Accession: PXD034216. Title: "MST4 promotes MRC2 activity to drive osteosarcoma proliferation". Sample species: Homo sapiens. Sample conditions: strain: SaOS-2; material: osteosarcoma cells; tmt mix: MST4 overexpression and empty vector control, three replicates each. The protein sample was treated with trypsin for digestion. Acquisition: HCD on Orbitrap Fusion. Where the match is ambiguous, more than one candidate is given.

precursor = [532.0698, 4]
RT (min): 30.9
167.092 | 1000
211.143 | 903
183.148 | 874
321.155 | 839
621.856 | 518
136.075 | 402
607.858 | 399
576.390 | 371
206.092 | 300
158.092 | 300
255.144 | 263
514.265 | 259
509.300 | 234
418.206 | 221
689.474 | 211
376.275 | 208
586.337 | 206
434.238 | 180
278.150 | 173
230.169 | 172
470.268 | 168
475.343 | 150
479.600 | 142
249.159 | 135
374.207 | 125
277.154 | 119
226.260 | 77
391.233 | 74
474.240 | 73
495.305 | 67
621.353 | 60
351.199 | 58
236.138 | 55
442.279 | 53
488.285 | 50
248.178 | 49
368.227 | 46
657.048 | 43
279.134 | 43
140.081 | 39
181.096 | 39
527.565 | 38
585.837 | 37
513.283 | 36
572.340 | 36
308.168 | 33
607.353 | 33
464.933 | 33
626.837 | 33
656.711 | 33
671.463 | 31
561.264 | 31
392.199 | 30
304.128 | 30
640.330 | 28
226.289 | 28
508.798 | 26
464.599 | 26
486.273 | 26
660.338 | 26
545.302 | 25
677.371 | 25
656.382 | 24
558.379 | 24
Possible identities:
1. [TMT6plex]-EDSVK[TMT6plex]PGAH[Carbamidomethyl]LTVK[TMT6plex]	fairly high
Modified residues: a TMT 6/10/11-plex tag on the N-terminus, a TMT 6/10/11-plex tag on K5, carbamidomethylation on H9 and a TMT 6/10/11-plex tag on K13
Chemical formula: C86[13C]12H164N21[15N]3O27
Calculated monoisotopic mass: 2124.2511 Da
Mass error: -0.5 ppm
Cleavages seen: 10 of 12
Source protein: Heterogeneous nuclear ribonucleoprotein A3 (HNRNPA3, P51991)
Position in protein: 114-126
Order not shown by the fragments: E1-D2, P6-G7
Fragment ions: 621.856 -> b8++, 576.390 -> y3+, 509.300 -> b5++, 689.474 -> y4+, 376.275 -> y1+, 586.337 -> b7++, 230.169 -> tag ion, 475.343 -> y2+, 479.600 -> b9+++, 474.240 -> b2+, 442.279 -> y5++, 527.565 -> parent-H2O++++, 671.463 -> y4-H2O+, 561.264 -> b3+, 660.338 -> b4+, 558.379 -> y3-H2O+